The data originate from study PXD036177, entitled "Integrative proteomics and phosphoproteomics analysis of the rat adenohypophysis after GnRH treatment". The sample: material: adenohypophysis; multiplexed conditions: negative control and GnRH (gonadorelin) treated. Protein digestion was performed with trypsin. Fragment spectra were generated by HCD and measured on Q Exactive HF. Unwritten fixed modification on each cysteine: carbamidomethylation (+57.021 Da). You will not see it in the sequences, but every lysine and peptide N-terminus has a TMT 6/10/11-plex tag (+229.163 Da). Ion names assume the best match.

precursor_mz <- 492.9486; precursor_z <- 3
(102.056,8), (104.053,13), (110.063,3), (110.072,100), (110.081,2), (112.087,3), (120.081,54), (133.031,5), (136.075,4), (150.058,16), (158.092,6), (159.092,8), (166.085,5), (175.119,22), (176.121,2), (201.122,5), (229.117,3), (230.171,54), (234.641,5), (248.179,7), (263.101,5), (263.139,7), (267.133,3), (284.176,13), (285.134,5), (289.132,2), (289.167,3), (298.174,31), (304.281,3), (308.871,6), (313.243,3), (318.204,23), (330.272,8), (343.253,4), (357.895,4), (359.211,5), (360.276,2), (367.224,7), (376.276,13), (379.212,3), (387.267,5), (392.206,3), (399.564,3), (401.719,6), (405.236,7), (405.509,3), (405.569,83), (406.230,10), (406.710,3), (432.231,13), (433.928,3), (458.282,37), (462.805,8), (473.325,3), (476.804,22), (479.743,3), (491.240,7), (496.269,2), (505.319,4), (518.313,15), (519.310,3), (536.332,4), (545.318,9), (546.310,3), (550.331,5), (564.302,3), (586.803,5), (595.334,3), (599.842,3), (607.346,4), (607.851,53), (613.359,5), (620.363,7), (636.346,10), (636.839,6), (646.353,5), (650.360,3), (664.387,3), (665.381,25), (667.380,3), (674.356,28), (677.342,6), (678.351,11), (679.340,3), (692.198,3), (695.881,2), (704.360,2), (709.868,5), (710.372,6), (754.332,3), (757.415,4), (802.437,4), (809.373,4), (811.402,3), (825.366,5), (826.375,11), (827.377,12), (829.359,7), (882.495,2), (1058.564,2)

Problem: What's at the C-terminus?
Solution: Methionine [M].

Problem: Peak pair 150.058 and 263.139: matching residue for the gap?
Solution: The difference is 113.081, which corresponds to leucine or isoleucine (L/I), residue mass 113.084.

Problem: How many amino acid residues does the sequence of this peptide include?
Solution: It contains 8 residues.

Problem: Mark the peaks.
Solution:
150.058  y1
263.139  y2
882.495  y5
343.253  b1
458.282  b2
595.334  b3
298.174  b3²⁺
476.804  b4²⁺
550.331  b5²⁺
607.851  b6²⁺
664.387  b7²⁺
289.167  b3-H2O²⁺
620.363  KFD internal
757.415  DHKF internal
104.053  immonium M
110.072  immonium H
120.081  immonium F
230.171  tag ion

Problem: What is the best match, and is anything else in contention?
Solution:
1. LDHKFDLM (confidence 99%)

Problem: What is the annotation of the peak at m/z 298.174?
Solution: Ion: b3²⁺. m/z: 298.174. Corresponds to the first 3 residues (LDH), charge 2+.

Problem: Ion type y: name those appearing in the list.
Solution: y1, y2 and y5.

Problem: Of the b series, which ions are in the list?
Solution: b1, b2, b3, b4, b5, b6 and b7.